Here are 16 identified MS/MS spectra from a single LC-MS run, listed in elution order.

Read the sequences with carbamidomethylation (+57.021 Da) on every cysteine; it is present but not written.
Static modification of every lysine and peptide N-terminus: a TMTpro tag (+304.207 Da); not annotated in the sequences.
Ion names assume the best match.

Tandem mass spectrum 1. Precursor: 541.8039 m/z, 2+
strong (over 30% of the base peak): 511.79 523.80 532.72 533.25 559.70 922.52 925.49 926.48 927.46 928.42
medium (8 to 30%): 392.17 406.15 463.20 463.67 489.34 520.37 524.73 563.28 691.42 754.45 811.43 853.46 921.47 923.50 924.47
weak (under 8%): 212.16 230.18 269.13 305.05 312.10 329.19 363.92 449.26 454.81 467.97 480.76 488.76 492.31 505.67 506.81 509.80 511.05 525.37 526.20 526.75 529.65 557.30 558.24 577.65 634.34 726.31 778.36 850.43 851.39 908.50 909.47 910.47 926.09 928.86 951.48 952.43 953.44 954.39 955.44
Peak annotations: y3 (329.19); y5 (563.28); y6 (634.34); y7 (691.42); b1 (392.17); b3 (520.37); b5 (754.45); b6 (811.43); b6(2+) (406.15); b7 (908.50); y3-NH3 (312.10); a3 (492.31); prec-H2O(2+) (533.25)
Best candidate: SGAPHGPR
Conf.: 99%
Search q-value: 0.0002
From protein: Dimethylglycine oxidase (KY5_1140, A0A291Q3R3)
Position in protein: 2-9

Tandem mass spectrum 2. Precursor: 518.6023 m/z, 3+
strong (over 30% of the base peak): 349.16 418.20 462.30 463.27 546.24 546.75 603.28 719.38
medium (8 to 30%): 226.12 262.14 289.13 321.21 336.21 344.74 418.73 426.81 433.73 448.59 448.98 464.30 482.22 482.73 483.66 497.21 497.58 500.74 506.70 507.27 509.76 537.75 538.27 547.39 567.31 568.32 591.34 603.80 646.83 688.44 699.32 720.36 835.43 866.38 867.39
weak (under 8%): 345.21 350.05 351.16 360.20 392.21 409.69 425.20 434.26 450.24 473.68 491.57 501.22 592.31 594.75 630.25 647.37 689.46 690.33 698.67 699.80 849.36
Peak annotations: y2 (262.14); y3 (349.16); y4 (462.30); y5 (591.34); y6 (719.38); y6(2+) (360.20); y7 (866.38); y7(2+) (433.73); y9(2+) (546.24); b1 (392.21); b2 (463.27); b4 (688.44); b5 (835.43); b5(2+) (418.20); b6(2+) (482.22); b8(2+) (603.28); b9(2+) (646.83); y7-NH3 (849.36); y3 isotope (350.05); b2 isotope (464.30); y5 isotope (592.31); b4 isotope (689.46); y6 isotope (720.36); y7 isotope (867.39)
Best candidate: SAPQM[Oxidation]QEISSR
Conf.: 99%
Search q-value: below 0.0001
From protein: cAMP-binding proteins-catabolite gene activator and regulatory subunit of cAMP-dependent protein kinase (KY5_5379, A0A291QFU9)
Position in protein: 32-42

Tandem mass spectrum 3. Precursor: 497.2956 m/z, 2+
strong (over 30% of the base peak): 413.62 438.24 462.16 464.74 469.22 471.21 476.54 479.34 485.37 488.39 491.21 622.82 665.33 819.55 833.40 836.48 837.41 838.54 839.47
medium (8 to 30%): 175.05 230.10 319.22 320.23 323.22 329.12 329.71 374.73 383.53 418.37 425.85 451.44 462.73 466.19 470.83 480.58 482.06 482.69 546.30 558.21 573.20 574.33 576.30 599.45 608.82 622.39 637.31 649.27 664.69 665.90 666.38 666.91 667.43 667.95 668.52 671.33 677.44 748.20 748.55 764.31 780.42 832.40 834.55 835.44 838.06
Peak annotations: y1 (175.05); y6 (576.30); b1 (418.37); b3 (546.30); b4 (677.44); b5 (748.55); b6 (819.55); prec-H2O(2+) (488.39)
Best candidate: IAGMAAR
Conf.: 90%
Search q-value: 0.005
From protein: Alkaline shock protein 23 (KY5_6522c, A0A291QIA6)
Position in protein: 60-66

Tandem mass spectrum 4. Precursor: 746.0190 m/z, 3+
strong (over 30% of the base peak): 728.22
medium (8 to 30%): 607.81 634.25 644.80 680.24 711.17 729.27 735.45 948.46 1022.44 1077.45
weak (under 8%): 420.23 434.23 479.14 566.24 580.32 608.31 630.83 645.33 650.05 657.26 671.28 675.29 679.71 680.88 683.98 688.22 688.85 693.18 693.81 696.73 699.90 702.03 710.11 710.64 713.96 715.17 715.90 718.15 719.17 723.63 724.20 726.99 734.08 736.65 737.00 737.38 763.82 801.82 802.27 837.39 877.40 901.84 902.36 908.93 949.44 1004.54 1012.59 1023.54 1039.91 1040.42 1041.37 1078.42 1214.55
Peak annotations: y4 (434.23); y6 (634.25); y8 (877.40); y9 (948.46); y10 (1077.45); y11 (1214.55); y11(2+) (607.81); b1 (420.23); b6 (1022.44); b8(2+) (644.80); b9(2+) (680.24); b11(2+) (801.82); b12(2+) (837.39); b13(2+) (901.84); b4 or b10-H2O(2+) (735.45); y9 isotope (949.44); b6 isotope (1023.54); y10 isotope (1078.42)
Best candidate: DSIDTWHEAQDAESTAR
Conf.: 99%
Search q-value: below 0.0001
From protein: histidine kinase (KY5_5718c, A0A291QGU8)
Position in protein: 33-49

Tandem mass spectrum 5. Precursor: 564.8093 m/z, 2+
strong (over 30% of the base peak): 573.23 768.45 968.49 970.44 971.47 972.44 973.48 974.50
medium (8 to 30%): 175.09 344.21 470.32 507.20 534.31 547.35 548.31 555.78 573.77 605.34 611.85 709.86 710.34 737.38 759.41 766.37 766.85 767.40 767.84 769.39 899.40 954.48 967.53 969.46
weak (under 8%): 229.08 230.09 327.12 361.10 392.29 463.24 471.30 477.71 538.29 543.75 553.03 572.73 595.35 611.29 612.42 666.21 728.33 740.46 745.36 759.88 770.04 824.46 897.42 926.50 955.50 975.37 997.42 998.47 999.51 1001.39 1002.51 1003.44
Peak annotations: y1 (175.09); y2 (361.10); y4 (595.35); y5 (666.21); y6 (737.38); b1 (392.29); b2 (463.24); b3 (534.31); b4 (605.34); b5 (768.45); b6 (954.48); y2-NH3 (344.21); y3-NH3 (507.20); a5 (740.46); a6 (926.50); prec-H2O(2+) (555.78); b5 isotope (769.39); b6 isotope (955.50)
Best candidate: SAAAYWR
Conf.: 99%
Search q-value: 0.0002
From protein: Threonine--tRNA ligase (thrS, A0A291Q4A5)
Position in protein: 218-224

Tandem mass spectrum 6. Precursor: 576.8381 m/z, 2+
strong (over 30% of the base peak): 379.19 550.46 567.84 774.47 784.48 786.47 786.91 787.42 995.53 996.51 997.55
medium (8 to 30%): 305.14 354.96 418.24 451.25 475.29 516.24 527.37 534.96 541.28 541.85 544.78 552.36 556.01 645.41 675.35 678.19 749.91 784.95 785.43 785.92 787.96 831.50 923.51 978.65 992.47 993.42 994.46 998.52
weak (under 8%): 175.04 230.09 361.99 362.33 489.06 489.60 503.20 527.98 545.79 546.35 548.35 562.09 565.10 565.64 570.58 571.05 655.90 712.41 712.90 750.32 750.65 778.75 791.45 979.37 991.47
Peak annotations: y1 (175.04); y3 (379.19); y6 (678.19); y7 (791.45); b1 (362.33); b2 (475.29); b4 (645.41); b5 (774.47); b6 (831.50); b7 (978.65); y2-NH3 (305.14); a3 (546.35); prec-H2O(2+) (567.84)
Best candidate: GIVAEGFR
Conf.: 99%
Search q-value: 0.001
From protein: 2-deoxy-scyllo-inosamine dehydrogenase (KY5_6806c, A0A291QK23)
Position in protein: 84-91

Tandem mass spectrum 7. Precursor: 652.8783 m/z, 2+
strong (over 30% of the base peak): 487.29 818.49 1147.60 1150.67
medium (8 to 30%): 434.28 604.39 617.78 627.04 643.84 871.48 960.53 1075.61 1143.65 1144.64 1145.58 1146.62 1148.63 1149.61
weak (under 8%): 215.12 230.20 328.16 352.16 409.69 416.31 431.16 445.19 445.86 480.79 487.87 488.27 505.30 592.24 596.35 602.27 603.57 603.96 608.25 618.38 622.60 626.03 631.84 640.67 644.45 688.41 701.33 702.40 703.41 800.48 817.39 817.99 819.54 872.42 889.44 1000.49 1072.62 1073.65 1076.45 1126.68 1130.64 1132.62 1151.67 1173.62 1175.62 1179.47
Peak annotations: y4 (416.31); y5 (487.29); y6 (602.27); y7 (701.33); y9 (871.48); b1 (434.28); b2 (505.30); b3 (604.39); b4 (703.41); b5 (818.49); b6 (889.44); b7 (960.53); b8 (1073.65); b9 (1130.64); y2-NH3 (215.12); y3-NH3 (328.16); prec-H2O(2+) (643.84); y7 isotope (702.40); b5 isotope (819.54); y9 isotope (872.42)
Best candidate: EAVVDAALGR
Conf.: 99%
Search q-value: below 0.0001
From protein: Beta-glucosidase (KY5_2472c, A0A291Q6S7)
Position in protein: 17-26

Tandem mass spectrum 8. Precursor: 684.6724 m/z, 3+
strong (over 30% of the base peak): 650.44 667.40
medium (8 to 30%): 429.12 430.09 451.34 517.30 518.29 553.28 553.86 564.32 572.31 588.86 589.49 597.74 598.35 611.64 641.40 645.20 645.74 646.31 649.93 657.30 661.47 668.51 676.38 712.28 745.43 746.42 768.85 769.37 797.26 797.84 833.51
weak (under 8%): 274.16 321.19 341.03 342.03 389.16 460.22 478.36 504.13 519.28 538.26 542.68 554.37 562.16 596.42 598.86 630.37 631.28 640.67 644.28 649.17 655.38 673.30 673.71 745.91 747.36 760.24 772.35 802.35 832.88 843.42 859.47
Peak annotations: y2 (274.16); y3 (389.16); y4 (460.22); y5 (517.30); y6 (630.37); y7 (745.43); y8(2+) (430.09); y14(2+) (745.91); b4 (661.47); b9(2+) (597.74); b13(2+) (797.26); b9-H2O(2+) (588.86)
Best candidate: GAEVSDDDTLDLGADVR
Conf.: 90%
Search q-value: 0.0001
From protein: Glycosyl hydrolase family 98 putative carbohydrate-binding module domain-containing protein (KY5_3853, A0A291QAY6)
Position in protein: 196-212

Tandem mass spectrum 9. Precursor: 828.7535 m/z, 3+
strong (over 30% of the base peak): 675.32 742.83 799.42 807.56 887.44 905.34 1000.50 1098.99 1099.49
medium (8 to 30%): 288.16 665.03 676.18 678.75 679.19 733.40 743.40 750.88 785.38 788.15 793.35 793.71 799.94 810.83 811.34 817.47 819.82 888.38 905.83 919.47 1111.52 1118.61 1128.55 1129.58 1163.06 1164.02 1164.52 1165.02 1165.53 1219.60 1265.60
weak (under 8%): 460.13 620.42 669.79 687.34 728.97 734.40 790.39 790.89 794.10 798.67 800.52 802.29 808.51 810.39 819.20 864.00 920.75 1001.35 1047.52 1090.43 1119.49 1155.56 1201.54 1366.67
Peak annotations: y2 (288.16); y6 (675.32); y7 (790.39); y8 (887.44); y9 (1000.50); y10 (1128.55); y11 (1265.60); y12 (1366.67); b3 (620.42); b4 (733.40); b5 (919.47); b6 (1047.52); b7 (1118.61); b8 (1219.60); b9(2+) (678.75); b10(2+) (742.83); b11(2+) (799.42); b13(2+) (905.34); b17(2+) (1098.99); b18(2+) (1155.56); y10-NH3 (1111.52); b8-H2O (1201.54); b9-H2O(2+) (669.79); y6 isotope (676.18); b4 isotope (734.40); y8 isotope (888.38); y9 isotope (1001.35); b7 isotope (1119.49); y10 isotope (1129.58)
Best candidate: EGELWQATHQLPDTGNDLR
Conf.: 99%
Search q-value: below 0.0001
From protein: Peptidase S1 domain-containing protein (KY5_3010c, A0A291Q8Y9)
Position in protein: 94-112

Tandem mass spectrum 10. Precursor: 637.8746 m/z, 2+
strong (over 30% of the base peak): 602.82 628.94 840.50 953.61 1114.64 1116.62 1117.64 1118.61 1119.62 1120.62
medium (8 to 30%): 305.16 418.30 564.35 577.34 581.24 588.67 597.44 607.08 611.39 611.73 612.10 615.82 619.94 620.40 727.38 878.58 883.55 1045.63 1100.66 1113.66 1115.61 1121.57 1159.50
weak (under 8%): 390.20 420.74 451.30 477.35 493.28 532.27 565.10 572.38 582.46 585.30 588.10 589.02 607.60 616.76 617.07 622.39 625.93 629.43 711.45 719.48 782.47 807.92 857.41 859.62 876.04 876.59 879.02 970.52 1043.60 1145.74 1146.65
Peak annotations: y5 (711.45); y6 (782.47); y7 (883.55); b2 (493.28); b3 (564.35); b4 (727.38); b5 (840.50); b6 (953.61); b7 (1100.66); y2-NH3 (305.16); y3-NH3 (418.30); prec-H2O(2+) (628.94)
Best candidate: STAYLLFR
Conf.: 99%
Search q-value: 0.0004
From protein: 1,4-dihydroxy-6-naphtoate synthase (mqnD, A0A291QB13)
Position in protein: 111-118

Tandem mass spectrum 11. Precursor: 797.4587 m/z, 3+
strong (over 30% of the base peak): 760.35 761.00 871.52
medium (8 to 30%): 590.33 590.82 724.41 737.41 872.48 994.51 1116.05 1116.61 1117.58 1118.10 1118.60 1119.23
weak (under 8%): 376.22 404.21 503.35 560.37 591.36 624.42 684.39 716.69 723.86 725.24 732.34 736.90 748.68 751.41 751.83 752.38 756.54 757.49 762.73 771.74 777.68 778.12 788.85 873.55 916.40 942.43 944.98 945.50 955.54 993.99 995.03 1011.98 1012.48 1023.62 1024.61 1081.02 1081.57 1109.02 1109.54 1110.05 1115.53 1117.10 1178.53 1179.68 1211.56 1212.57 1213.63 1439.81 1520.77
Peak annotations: y9 (1023.62); y10(2+) (590.82); y14(2+) (760.35); y19(2+) (994.51); b1 (404.21); b2 (503.35); b3 (560.37); b6 (871.52); b7 (942.43); b10 (1211.56); b12-H2O(2+) (723.86); b6 isotope (872.48); y9 isotope (1024.61); b10 isotope (1212.57)
Best candidate: VVGPVDAPGDRPLALFLHGR
Conf.: 99%
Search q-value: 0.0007
From protein: Putative secreted protein (KY5_0310c, A0A291Q1F6)
Position in protein: 188-207

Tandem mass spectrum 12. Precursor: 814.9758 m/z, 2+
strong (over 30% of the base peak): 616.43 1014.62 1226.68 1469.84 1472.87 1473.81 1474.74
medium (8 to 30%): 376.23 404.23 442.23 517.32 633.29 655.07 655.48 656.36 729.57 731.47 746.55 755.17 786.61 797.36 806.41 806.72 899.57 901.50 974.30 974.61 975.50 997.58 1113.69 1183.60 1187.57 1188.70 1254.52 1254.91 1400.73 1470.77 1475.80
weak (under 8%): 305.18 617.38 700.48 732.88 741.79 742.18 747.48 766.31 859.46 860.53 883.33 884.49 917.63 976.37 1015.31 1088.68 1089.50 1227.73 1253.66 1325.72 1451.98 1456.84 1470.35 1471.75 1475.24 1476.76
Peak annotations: y4 (442.23); y6 (655.48); y8 (883.33); y11 (1253.66); b1 (376.23); b3 (633.29); b4 (746.55); b5 (859.46); b6 (974.61); b7 (1088.68); b8 (1187.57); b4 isotope (747.48); b5 isotope (860.53)
Best candidate: AAWLLDNVPGLR
Conf.: 90%
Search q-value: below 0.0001
From protein: Glycerol kinase (glpK, A0A291Q3S2)
Position in protein: 144-155

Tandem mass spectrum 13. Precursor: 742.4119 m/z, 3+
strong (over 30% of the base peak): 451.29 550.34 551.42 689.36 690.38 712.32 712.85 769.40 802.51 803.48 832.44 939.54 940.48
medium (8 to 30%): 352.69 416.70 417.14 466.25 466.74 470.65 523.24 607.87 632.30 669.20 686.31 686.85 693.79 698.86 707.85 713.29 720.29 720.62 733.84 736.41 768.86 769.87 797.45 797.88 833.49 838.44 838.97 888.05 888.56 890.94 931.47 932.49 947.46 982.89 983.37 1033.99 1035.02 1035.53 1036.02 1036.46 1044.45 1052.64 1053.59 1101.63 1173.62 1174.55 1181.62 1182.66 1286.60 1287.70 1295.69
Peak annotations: y5 (632.30); y6 (689.36); y7 (802.51); y8 (939.54); y9 (1052.64); y10 (1181.62); y15(2+) (838.97); b2 (550.34); b5 (832.44); b6 (931.47); b8 (1173.62); b10(2+) (712.32); b11(2+) (769.40); b12(2+) (797.45); b15(2+) (982.89); prec-H2O(3+) (736.41); y6 isotope (690.38); y7 isotope (803.48); b5 isotope (833.49); b6 isotope (932.49); b8 isotope (1174.55); y10 isotope (1182.66)
Best candidate: MNPGQVLEIHLGWLASR
Conf.: 99%
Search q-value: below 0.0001
From protein: DNA-directed RNA polymerase subunit beta (rpoB, A0A291QE99)
Position in protein: 912-928

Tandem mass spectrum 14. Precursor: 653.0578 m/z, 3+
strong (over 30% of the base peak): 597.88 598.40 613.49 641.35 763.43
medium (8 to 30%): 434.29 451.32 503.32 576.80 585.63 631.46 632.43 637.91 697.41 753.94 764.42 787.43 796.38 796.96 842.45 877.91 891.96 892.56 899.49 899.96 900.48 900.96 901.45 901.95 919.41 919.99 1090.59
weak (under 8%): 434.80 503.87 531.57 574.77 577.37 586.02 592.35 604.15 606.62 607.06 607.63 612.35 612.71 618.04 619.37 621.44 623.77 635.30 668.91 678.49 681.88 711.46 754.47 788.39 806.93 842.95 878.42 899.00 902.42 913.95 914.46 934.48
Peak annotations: y6 (612.35); y7 (711.46); y8(2+) (434.29); y11(2+) (597.88); b4 (763.43); b7 (1090.59); b12(2+) (806.93); b13(2+) (842.45); b14(2+) (891.96); b4 isotope (764.42)
Best candidate: LVMDVIDRVPGLAVR
Conf.: 99%
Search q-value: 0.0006
From protein: Probable phosphoketolase (KY5_7543c, A0A291QLH4)
Position in protein: 734-748

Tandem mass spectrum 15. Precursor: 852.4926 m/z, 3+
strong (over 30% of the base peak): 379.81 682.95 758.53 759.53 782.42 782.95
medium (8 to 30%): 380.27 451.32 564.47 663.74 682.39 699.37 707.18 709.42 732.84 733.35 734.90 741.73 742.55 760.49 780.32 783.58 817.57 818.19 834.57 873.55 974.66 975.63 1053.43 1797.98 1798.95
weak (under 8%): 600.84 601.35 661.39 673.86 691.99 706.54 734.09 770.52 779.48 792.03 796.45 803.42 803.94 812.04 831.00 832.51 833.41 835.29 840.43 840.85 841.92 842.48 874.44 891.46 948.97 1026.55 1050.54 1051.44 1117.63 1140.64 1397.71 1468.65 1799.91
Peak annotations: y1 (451.32); y2 (564.47); y3 (661.39); y4 (758.53); y4(2+) (379.81); y5 (873.55); y6 (974.66); b8 (1117.63); b14 (1797.98); b17(2+) (1053.43); b9-H2O(2+) (600.84); b10-H2O(2+) (682.39); b11-H2O(2+) (732.84); b12-H2O(2+) (782.42); y4 isotope (759.53); y5 isotope (874.44)
Best candidate: AMVVVLEATYTVTDPPLK
Conf.: 90%
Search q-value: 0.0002

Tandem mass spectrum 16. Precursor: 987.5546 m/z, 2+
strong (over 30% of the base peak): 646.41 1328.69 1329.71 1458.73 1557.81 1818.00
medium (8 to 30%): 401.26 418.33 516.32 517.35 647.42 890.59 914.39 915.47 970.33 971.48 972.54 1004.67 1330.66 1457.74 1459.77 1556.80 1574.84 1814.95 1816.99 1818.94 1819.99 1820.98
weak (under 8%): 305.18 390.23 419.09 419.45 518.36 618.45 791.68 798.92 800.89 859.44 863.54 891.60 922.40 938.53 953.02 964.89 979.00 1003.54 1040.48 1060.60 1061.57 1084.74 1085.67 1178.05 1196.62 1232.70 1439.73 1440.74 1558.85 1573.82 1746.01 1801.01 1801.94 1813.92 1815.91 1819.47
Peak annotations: y3 (401.26); y4 (516.32); y7 (914.39); y8 (971.48); y11 (1328.69); y12 (1457.74); y13 (1556.80); b1 (418.33); b2 (517.35); b3 (646.41); b5 (890.59); b6 (1003.54); b7 (1060.60); b10 (1458.73); b11 (1573.82); y12-H2O (1439.73); a1 (390.23); a3 (618.45); b2 isotope (518.36); b3 isotope (647.42); b5 isotope (891.60); b10 isotope (1459.77)
Best candidate: LVEPFLGPWDDLLR
Conf.: 99%
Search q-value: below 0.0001
From protein: Phytoene dehydrogenase-related proteins (KY5_6765, A0A291QK05)
Position in protein: 124-137

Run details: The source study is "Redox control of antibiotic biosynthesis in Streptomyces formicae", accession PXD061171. Origin (species): Streptomyces formicae. Sample conditions: material: whole-cell biomass; medium: SFM agar; time: 5 days growth. The proteins had been digested by trypsin. Recorded with CID fragmentation (instrument: Orbitrap Eclipse). Fragments were measured at unit resolution, so match them within 0.5 m/z.